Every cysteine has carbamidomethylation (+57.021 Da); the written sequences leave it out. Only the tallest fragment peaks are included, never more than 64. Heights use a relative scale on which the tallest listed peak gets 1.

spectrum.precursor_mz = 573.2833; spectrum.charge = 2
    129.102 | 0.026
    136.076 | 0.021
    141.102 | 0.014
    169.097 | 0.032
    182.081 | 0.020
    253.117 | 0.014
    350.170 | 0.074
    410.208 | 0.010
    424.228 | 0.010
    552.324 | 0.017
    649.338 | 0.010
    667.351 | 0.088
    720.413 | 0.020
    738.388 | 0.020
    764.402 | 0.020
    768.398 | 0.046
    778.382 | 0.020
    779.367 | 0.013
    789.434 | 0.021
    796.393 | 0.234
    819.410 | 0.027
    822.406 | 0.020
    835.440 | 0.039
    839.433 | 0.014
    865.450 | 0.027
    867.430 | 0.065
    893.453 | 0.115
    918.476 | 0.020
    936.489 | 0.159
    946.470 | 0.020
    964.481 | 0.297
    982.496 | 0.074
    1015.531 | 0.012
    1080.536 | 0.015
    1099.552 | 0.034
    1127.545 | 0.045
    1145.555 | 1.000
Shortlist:
- [Gln->pyro-Glu]-QGRVKDEPAY: almost certain
Backbone bonds with an ion: 6 of 9; Protein match: Lysine-specific demethylase 6B (KDM6B, O15054); Neutral mass: 1144.552 Da; Stretches of unproven order: Q1-V4
Matched peaks:
1145.555 prec
964.481 b9
796.393 b7
936.489 a9
893.453 b8
667.351 b6
350.170 y3
768.398 a7
865.450 a8
136.076 immonium Y
182.081 y1
946.470 b9-18
778.382 b7-18
552.324 b5
253.117 y2
779.367 b7-17
649.338 b6-18
424.228 b4

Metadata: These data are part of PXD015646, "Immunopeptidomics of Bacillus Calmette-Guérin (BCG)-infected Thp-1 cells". Sample conditions: organism: Homo sapiens infected with Mycobacterium bovis BCG; strain: THP-1; material: macrophage-like cells (PMA-differentiated); treatment: infection with BCG-GFP; extract: HLA class I-bound peptides (W6/32 immunoprecipitation); fraction: pooled odd HPLC fractions. No protease was used to prepare these peptides. The experiment used Orbitrap Fusion Lumos as its mass spectrometer.